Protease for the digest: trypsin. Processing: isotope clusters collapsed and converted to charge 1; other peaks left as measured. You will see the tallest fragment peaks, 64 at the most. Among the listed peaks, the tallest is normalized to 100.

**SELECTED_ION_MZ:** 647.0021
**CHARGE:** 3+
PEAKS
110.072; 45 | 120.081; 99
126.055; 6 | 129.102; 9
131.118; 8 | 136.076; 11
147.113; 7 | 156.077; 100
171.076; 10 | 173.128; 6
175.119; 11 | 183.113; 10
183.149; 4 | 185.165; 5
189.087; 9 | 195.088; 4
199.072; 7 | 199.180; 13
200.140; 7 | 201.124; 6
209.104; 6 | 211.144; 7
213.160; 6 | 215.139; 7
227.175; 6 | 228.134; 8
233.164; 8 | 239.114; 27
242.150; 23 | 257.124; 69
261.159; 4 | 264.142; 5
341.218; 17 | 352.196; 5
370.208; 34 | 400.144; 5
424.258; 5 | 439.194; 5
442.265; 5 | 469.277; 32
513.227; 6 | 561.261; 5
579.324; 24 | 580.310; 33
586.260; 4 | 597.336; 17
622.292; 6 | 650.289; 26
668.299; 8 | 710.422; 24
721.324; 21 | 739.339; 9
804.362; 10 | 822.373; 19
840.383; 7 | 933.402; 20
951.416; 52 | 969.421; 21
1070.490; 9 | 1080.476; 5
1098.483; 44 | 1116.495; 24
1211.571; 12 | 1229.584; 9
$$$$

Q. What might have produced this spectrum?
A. ESSNLHATEFLLQVLTH - 0.99

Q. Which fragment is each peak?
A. 156.08 -> y1+, 257.12 -> y2+, 370.21 -> y3+, 469.28 -> y4+, 597.34 -> y5+, 710.42 -> y6+, 668.30 -> b6+, 739.34 -> b7+, 840.38 -> b8+, 969.42 -> b9+, 1116.50 -> b10+, 1229.58 -> b11+, 239.11 -> y2-H2O+, 352.20 -> y3-H2O+, 579.32 -> y5-H2O+, 580.31 -> y5-NH3+, 199.07 -> b2-H2O+, 400.14 -> b4-H2O+, 513.23 -> b5-H2O+, 650.29 -> b6-H2O+, 721.32 -> b7-H2O+, 822.37 -> b8-H2O+, 951.42 -> b9-H2O+, 1098.48 -> b10-H2O+, 1211.57 -> b11-H2O+, 189.09 -> a2+, 185.17 -> internal-VL-CO, 199.18 -> internal-LL-CO, 200.14 -> internal-NL-CO, 209.10 -> internal-HA, 213.16 -> internal-VL, 215.14 -> internal-LT, 227.18 -> internal-LL, 228.13 -> internal-NL, 233.16 -> internal-FL-CO, 242.15 -> internal-LQ, 261.16 -> internal-FL, 341.22 -> internal-LQV, 439.19 -> internal-HATE, 442.27 -> internal-QVLT, 110.07 -> H immonium, 120.08 -> F immonium